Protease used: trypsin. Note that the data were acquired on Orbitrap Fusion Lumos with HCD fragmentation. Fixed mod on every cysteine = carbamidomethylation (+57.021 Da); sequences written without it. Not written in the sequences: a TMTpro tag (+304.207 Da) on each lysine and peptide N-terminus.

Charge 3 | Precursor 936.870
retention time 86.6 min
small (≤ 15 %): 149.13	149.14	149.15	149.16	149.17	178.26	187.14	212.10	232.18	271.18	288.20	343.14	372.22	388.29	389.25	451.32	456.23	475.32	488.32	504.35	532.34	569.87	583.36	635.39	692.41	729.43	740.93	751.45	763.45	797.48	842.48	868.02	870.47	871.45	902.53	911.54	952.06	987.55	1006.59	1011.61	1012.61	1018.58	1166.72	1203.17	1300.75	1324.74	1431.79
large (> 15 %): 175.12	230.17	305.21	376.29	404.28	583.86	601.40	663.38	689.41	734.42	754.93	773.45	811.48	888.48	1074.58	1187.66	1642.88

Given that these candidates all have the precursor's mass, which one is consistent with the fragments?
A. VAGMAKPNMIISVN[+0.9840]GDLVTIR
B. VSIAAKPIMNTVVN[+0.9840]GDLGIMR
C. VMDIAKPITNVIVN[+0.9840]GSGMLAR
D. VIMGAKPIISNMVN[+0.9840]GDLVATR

Best fit: A
Looking at matched b and y ions, we get 27 for A, 5 for B, 4 for C and 3 for D.

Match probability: 0.99
Ions assigned: 175.12 y1, 212.10 int PN, 271.18 y2-17, 288.20 y2, 305.21 cleaved tag, 343.14 int PNM, 372.22 y3-17, 376.29 a1, 389.25 y3, 404.28 b1, 456.23 int PNMI, 475.32 b2, 488.32 y4, 504.35 a3, 532.34 b3, 583.86 b6^2, 601.40 y5, 635.39 a4, 663.38 b4, 689.41 b8^2, 692.41 int GMAK, 734.42 b5, 754.93 b9^2, 773.45 y7, 811.48 b10^2, 868.02 b11^2, 870.47 y8-18, 871.45 y8-17, 888.48 y8, 902.53 b12-18^2, 911.54 b12^2, 952.06 b13-18^2, 987.55 y9, 1018.58 b14^2, 1074.58 y10, 1166.72 b6, 1187.66 y11, 1203.17 y20^2, 1300.75 y12, 1431.79 y13, 1642.88 y15